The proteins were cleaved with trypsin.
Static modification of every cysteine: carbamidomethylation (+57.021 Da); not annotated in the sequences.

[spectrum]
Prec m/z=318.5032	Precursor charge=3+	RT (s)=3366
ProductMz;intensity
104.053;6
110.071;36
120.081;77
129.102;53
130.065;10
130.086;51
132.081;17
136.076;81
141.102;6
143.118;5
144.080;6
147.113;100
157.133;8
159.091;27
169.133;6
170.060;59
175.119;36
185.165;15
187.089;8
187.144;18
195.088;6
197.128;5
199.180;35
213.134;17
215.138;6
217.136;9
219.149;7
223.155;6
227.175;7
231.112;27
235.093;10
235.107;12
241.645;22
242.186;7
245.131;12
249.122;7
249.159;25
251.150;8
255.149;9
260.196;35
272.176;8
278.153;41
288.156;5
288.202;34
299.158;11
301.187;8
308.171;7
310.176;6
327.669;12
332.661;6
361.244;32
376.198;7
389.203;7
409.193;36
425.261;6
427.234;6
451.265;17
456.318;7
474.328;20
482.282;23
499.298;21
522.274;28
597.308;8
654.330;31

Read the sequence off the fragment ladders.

Converting the precursor at m/z 318.5032 (3+) to neutral mass gives 952.488 Da.

y series | from C-terminus | start H2O + H+ (19.018):
y1 175.119: +156.101 = R
y2 288.202: +113.083 = L/I
y3 425.261: +137.059 = H
y4 482.282: +57.021 = G
y5 597.308: +115.026 = D
y6 654.330: +57.022 = G
Last y -> MH+ (whole peptide): 299.17 = a gap (could be L/I + W, in either order)

These singly charged ions give only part of the sequence: <gap 299.17>GDGHLR. Any L could be I.

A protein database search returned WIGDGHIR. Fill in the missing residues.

299.17: WI, 299.163 by calculation
Calculated mass 952.488 Da; observed 952.488 Da.

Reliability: very strong
What each peak is: y1 +R (175.119) | y2 +I (288.202) | y3 +H (425.261) | y3^2 (213.134) | y4 +G (482.282) | y4^2 (241.645) | y5 +D (597.308) | y5^2 (299.158) | y6 +G (654.330) | y6^2 (327.669) | a2 (272.176) | internal GHI (308.171) | imm H (110.071) | imm W (159.091)